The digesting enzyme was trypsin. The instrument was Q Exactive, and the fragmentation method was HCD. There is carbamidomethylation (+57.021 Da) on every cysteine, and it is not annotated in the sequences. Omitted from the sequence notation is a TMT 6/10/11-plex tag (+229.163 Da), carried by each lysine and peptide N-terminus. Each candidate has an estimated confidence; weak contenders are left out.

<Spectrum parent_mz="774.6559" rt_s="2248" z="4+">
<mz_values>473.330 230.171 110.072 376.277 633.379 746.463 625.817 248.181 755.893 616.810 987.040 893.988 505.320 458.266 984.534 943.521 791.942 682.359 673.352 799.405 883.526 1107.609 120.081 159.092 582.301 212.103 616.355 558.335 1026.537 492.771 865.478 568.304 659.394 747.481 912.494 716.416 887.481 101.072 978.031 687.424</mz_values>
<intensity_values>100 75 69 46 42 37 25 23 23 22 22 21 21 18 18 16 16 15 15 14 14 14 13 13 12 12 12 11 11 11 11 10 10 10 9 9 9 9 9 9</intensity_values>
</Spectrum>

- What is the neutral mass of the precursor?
  Result 3094.594 Da; calc: (m/z − 1.00728) × 4.

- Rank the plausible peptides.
  #1 FNGGGHINHSIFWTNLSPNGGGEPK, probability 0.99

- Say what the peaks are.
  imm(H) = 110.072, imm(F) = 120.081, imm(W) = 159.092, internal PN = 212.103, tag ion = 230.171, y1 = 376.277, y2 = 473.330, y8(2+) = 492.771, b9(2+) = 582.301, b10-18(2+) = 616.810, b10(2+) = 625.817, y4 = 659.394, b11-18(2+) = 673.352, b11(2+) = 682.359, y5 = 716.416, b12(2+) = 755.893, b6 = 799.405, y7 = 887.481, b7 = 912.494, y8 = 984.534, b8 = 1026.537

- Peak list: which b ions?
  b6, b7, b8, b9, b10, b11 and b12.

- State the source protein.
  Superoxide dismutase [Mn], mitochondrial (SOD2, P04179), residues 90 to 114.